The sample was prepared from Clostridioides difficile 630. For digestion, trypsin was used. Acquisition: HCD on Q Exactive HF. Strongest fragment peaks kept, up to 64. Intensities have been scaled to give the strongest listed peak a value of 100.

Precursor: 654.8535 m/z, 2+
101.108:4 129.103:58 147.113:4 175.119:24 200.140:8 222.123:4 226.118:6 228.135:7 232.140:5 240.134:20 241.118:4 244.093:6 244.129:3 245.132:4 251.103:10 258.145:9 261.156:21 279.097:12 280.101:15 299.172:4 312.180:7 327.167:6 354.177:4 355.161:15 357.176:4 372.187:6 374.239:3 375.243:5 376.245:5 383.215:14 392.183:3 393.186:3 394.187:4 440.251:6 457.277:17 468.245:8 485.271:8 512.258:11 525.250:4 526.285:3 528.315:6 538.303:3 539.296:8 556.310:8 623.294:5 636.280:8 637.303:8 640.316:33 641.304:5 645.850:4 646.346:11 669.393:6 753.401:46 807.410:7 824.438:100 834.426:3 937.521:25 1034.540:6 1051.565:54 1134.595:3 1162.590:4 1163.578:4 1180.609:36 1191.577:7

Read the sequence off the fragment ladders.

The precursor ion (m/z 654.8535, charge 2+) has a neutral mass of 1307.692 Da.

Series: y; read from: C-terminus; start: water plus a proton (19.018):
y1 175.119: +156.101 = R
y2 312.180: +137.061 = H
y3 383.215: +71.035 = A
y4 512.258: +129.043 = E
y5 640.316: +128.058 = Q
y6 753.401: +113.085 = L/I
y7 824.438: +71.037 = A
y8 937.521: +113.083 = L/I
y9 1051.565: +114.044 = N
y10 1180.609: +129.044 = E
The last y ion falls 128.09 short of MH+, which corresponds to K

We read the b series from the N-terminus, starting from a proton (1.007):
b2 258.145: +257.138 = a gap, perhaps E + K, or R + T
b3 372.187: +114.042 = N
b4 485.271: +113.084 = L/I
b5 556.310: +71.039 = A
b6 669.393: +113.083 = L/I
b ion 1134.595: +465.202 = a stretch of undetermined residues
Subtract the last b ion from the whole peptide (MH+, less water): 156.09 = R

The match is KENIAIQEAHR (calculated mass 1307.695 Da). The masses do not tell L from I, so that choice is not read from the ladders.

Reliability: 99%
Fragment ions: a1 at 101.11, y1 at 175.12, int. NI-28 at 200.14, int. NI at 228.14, b2-18 at 240.13, b2-17 at 241.12, int. EN at 244.09, b2 at 258.15, int. NIA at 299.17, y2 at 312.18, b3-18 at 354.18, b3-17 at 355.16, int. ENI at 357.18, b3 at 372.19, y3 at 383.22, a4 at 457.28, b4-17 at 468.25, b4 at 485.27, y4 at 512.26, y9^2 at 526.29, a5 at 528.32, b5-18 at 538.30, b5 at 556.31, y5-17 at 623.29, y5 at 640.32, p-18^2 at 645.85, p-17^2 at 646.35, b6 at 669.39, y6 at 753.40, y7-17 at 807.41, y7 at 824.44, y8 at 937.52, y9-17 at 1034.54, y9 at 1051.57, b10 at 1134.60, y10-18 at 1162.59, y10-17 at 1163.58, y10 at 1180.61